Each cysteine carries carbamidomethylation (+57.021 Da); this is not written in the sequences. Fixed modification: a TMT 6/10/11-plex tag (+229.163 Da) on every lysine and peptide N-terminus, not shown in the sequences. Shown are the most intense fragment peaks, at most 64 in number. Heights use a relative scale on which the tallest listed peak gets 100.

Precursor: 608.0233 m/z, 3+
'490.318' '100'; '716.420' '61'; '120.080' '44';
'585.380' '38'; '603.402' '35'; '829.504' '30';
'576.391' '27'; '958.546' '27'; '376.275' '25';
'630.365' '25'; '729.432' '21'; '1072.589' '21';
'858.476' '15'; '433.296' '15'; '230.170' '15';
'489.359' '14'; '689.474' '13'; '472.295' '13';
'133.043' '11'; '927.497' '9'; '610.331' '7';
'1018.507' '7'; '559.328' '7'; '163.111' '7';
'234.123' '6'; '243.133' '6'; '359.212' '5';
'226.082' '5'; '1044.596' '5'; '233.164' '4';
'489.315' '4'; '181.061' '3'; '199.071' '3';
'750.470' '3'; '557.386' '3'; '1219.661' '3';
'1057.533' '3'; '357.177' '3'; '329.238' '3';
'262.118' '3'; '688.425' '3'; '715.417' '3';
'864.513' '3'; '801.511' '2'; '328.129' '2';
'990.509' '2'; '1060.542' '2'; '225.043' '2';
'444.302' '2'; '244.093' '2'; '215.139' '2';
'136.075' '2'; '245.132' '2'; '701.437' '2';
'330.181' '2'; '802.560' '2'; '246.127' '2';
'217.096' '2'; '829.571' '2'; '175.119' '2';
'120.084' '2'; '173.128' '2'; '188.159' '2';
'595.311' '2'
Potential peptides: {"ELLMLENFIGGK": 0.99}
Modifications: only the fixed ones
Chemical formula: C78[13C]8H142N16[15N]2O22S
Calculated mass: 1821.0476 Da
Precursor mass error: +0.3 ppm
Residues whose order the peaks leave open: none
Explained peaks: 376.275 [y(1)], 433.296 [y(2)], 490.318 [y(3)], 603.402 [y(4)], 750.470 [y(5)], 864.513 [y(6)], 359.212 [b(1)], 472.295 [b(2)], 585.380 [b(3)], 716.420 [b(4)], 829.504 [b(5)], 958.546 [b(6)], 1072.589 [b(7)], 1219.661 [b(8)], 610.331 [y(9)-H2O++], 444.302 [a(2)], 557.386 [a(3)], 688.425 [a(4)], 801.511 [a(5)], 1044.596 [a(7)], 215.139 [int LE-CO], 226.082 [int EN-H2O], 234.123 [int NF-CO], 243.133 [int LE], 244.093 [int EN], 245.132 [int LM], 262.118 [int NF], 357.177 [int LEN], 120.080 [imm F], 230.170 [tag ion]

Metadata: Origin (species): Mus musculus. Conditions of this sample: strain: C57BL/6N; sex: male and female mixed in TMT set. The sample was digested using trypsin. Precursors were fragmented using HCD; instrument: Orbitrap Exploris 240.